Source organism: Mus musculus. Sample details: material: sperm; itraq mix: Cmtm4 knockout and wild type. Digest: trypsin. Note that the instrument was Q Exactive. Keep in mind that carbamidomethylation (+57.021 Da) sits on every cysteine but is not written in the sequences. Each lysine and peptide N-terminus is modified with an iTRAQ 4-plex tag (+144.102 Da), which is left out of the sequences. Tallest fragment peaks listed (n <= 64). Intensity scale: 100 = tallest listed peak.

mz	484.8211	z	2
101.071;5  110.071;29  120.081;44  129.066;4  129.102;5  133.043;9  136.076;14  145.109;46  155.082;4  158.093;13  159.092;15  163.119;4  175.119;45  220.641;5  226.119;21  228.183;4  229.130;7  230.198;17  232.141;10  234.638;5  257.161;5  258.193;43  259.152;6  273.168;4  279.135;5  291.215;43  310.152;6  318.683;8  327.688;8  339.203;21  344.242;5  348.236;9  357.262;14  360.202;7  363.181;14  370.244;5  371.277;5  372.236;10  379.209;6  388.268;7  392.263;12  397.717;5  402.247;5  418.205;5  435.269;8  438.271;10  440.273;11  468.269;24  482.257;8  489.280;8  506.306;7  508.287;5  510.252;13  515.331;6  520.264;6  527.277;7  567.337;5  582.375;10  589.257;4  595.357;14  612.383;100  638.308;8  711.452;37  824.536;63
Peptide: LVPQLVR
Chance of being right: 99%
Next best: nothing close
Error: -2.5 ppm
Intensity explained: 42%
Cleavages seen: 5 of 6
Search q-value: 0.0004
Protein: AP-1 complex subunit gamma-1 (Ap1g1, P22892)
Residues: 215-221
Organism: Mus musculus
Stretches of unproven order: L5-V6
Assigned peaks:
101.071;5(imm(Q))  110.071;29(unassigned)  120.081;44(unassigned)  129.066;4(unassigned)  129.102;5(unassigned)  133.043;9(unassigned)  136.076;14(unassigned)  145.109;46(whole tag)  155.082;4(unassigned)  158.093;13(y1-NH3+)  159.092;15(unassigned)  163.119;4(unassigned)  175.119;45(y1+)  220.641;5(unassigned)  226.119;21(unassigned)  228.183;4(unassigned)  229.130;7(unassigned)  230.198;17(a1+)  232.141;10(unassigned)  234.638;5(unassigned)  257.161;5(y2-NH3+)  258.193;43(b1+)  259.152;6(unassigned)  273.168;4(unassigned)  279.135;5(unassigned)  291.215;43(unassigned)  310.152;6(unassigned)  318.683;8(unassigned)  327.688;8(unassigned)  339.203;21(internal PQL)  344.242;5(unassigned)  348.236;9(unassigned)  357.262;14(b2+)  360.202;7(unassigned)  363.181;14(unassigned)  370.244;5(y3-NH3+)  371.277;5(unassigned)  372.236;10(unassigned)  379.209;6(unassigned)  388.268;7(unassigned)  392.263;12(unassigned)  397.717;5(unassigned)  402.247;5(unassigned)  418.205;5(unassigned)  435.269;8(unassigned)  438.271;10(internal VPQL)  440.273;11(unassigned)  468.269;24(unassigned)  482.257;8(unassigned)  489.280;8(unassigned)  506.306;7(unassigned)  508.287;5(unassigned)  510.252;13(unassigned)  515.331;6(y4+)  520.264;6(unassigned)  527.277;7(unassigned)  567.337;5(unassigned)  582.375;10(b4+)  589.257;4(unassigned)  595.357;14(y5-NH3+)  612.383;100(y5+)  638.308;8(unassigned)  711.452;37(y6+)  824.536;63(unassigned)